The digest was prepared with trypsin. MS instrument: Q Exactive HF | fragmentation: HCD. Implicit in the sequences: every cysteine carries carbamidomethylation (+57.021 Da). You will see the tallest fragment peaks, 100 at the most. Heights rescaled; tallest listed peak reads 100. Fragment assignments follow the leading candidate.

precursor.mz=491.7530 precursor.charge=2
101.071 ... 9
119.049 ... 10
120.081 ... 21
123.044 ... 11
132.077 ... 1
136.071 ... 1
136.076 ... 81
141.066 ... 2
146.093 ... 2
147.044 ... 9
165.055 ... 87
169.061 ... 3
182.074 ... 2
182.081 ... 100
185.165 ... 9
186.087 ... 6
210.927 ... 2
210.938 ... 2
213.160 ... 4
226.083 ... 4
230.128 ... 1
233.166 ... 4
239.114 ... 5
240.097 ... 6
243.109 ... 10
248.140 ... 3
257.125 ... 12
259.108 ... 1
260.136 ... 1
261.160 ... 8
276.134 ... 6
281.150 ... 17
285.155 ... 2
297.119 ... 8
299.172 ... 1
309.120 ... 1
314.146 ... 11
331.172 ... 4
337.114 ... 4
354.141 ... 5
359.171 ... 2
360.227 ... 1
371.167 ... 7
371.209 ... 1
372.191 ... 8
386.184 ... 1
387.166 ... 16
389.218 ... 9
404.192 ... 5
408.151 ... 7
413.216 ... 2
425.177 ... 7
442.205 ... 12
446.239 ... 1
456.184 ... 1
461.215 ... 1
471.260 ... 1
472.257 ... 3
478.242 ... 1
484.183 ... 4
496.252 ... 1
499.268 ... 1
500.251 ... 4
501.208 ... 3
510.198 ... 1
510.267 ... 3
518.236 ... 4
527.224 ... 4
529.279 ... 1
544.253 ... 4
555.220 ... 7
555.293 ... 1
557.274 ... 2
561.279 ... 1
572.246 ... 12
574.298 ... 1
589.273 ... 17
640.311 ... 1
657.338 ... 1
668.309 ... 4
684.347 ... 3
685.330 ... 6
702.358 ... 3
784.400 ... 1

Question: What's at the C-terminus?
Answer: Tyrosine, symbol Y.

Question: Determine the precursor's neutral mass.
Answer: First m/z − 1.00728, then × 2: 981.491 Da.

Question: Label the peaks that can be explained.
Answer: 182.08 [y1+], 281.15 [y2+], 186.09 [b2+], 314.15 [b3+], 442.21 [b4+], 589.27 [b5+], 702.36 [b6+], 169.06 [b2-NH3+], 297.12 [b3-NH3+], 425.18 [b4-NH3+], 572.25 [b5-NH3+], 684.35 [b6-H2O+], 685.33 [b6-NH3+], 784.40 [b7-NH3+], 561.28 [a5+], 185.17 [LV-CO internal], 213.16 [LV internal], 233.17 [FL-CO internal], 243.11 [NQ internal], 248.14 [QF-CO internal], 257.13 [QQ internal], 261.16 [FL internal], 276.13 [QF internal], 360.23 [FLV internal], 371.17 [NQQ internal], 389.22 [QFL internal], 404.19 [QQF internal], 518.24 [NQQF internal], 101.07 [Imm-Q], 120.08 [Imm-F], 136.08 [Imm-Y]

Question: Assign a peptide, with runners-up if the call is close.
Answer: ANQQFLVY
Assignment confidence: 0.99

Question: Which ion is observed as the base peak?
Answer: m/z 182.081 represents y1+, namely the last residue (Y), charge 1+.

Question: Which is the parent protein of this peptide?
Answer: Fibrinogen gamma chain (FGG, P02679), residues 200 to 207.

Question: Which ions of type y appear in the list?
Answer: y1 and y2.

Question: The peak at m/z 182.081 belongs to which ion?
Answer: m/z 182.081, ion y1+, the last residue (Y), charge 1+.